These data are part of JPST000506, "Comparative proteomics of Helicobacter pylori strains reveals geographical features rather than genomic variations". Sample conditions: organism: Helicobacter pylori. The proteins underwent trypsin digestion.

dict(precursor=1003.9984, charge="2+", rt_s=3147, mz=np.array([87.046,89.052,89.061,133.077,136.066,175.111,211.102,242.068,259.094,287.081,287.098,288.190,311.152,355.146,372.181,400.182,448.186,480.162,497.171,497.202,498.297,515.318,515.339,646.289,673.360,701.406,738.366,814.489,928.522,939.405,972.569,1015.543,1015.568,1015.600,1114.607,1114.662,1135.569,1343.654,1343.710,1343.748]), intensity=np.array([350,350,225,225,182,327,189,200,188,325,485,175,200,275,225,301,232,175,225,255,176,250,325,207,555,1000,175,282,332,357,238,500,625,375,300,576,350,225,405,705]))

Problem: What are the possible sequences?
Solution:
* DGNITYNDVSNLWNIIR (prob. 99%)

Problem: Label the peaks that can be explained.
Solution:
515.339  y4+
701.406  y5+
814.489  y6+
928.522  y7+
1015.568  y8+
1343.710  y11+
287.098  b3+
400.182  b4+
498.297  y4-NH3+
646.289  b6-H2O+

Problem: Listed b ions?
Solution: b3 and b4.

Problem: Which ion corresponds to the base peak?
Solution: Ion: y5+. m/z: 701.406. Corresponds to the last 5 residues (WNIIR), charge 1+.

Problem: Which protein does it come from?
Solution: Toxin (C2R72_01025, A0A2T6VW84, Helicobacter pylori), residues 396 to 412.